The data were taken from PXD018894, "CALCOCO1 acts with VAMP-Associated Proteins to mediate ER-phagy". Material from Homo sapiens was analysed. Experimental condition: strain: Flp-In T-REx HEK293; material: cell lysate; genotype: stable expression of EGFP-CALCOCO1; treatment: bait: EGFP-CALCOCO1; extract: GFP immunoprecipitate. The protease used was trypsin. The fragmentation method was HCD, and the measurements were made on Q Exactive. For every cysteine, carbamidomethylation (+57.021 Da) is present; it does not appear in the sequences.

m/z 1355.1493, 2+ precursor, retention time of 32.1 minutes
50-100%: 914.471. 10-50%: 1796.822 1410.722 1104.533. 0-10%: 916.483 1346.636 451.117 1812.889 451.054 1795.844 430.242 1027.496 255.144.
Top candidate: KVDCPGPGSGAEGSGPGSVVPGSSGVGTPR
Confidence: toss-up
Assigned peaks:
  430.242 y4
  914.471 y10
  1410.722 y16
  1795.844 b20
  255.144 y2-NH3
  1346.636 prec-NH3++